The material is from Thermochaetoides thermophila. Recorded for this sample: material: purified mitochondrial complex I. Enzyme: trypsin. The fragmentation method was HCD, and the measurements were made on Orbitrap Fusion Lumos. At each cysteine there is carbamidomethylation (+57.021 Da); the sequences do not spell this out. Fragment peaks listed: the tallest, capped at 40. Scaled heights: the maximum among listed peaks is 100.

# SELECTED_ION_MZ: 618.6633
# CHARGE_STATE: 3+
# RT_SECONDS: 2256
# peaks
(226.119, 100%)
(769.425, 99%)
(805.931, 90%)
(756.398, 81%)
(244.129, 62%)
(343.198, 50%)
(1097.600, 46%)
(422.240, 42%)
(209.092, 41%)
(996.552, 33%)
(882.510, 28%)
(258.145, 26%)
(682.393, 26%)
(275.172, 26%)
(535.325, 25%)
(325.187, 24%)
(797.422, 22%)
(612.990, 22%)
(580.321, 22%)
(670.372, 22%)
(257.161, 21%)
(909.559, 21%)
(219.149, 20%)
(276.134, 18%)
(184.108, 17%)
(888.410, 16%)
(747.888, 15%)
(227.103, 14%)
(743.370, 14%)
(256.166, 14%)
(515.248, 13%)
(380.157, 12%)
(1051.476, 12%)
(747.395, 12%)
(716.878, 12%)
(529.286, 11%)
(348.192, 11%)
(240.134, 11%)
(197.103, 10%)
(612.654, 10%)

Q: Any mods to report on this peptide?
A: No modification to report.

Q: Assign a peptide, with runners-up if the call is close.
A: DKVGDNKTNISFLFQK (high, 99%)

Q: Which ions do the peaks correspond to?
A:
226.119	b2-H2O+
769.425	y6+
805.931	y14++
756.398	y13++
244.129	b2+
343.198	b3+
1097.600	y9+
422.240	y3+
996.552	y8+
882.510	y7+
258.145	y2-NH3+
682.393	y5+
275.172	y2+
535.325	y4+
325.187	b3-H2O+
797.422	y14-NH3++
612.990	precursor-NH3+++
580.321	y15+++
670.372	y11++
257.161	y2-H2O+
276.134	int(FQ)
747.888	y13-NH3++
227.103	b2-NH3+
515.248	b5+
747.395	y13-H2O++
716.878	b13++
348.192	int(ISF)